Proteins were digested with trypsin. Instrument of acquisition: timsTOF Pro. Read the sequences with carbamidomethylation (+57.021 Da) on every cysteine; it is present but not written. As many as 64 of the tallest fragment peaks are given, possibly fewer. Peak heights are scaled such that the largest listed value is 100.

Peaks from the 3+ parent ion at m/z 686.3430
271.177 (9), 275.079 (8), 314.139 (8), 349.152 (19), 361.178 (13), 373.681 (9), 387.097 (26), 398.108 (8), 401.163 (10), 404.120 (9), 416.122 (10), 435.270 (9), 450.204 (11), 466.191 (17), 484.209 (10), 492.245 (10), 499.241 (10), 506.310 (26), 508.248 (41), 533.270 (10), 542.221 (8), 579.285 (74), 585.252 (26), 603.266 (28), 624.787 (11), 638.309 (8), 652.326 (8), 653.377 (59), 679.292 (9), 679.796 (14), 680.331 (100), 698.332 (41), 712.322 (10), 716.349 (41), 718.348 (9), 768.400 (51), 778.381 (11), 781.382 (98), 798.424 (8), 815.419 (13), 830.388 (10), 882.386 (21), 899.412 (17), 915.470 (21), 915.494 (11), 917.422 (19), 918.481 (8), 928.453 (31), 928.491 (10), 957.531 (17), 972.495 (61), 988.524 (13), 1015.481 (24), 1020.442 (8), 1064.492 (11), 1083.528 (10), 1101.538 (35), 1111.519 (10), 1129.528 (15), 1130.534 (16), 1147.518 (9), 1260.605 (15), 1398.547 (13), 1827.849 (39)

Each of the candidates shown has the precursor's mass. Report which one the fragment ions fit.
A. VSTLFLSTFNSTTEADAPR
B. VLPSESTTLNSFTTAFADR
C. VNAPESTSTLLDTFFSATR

B

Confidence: 99%
Interpreted peaks:
m/z 361.178: y3+
m/z 508.248: y4+
m/z 579.285: y5+
m/z 680.331: y6+
m/z 781.382: y7+
m/z 928.453: y8+
m/z 1015.481: y9+
m/z 1129.528: y10+
m/z 815.419: b8+
m/z 928.491: b9+
m/z 499.241: y9-H2O++
m/z 1111.519: y10-H2O+
m/z 1827.849: y17-NH3+
m/z 349.152: int NSF
m/z 401.163: int PSES
m/z 1130.534: y10+ iso1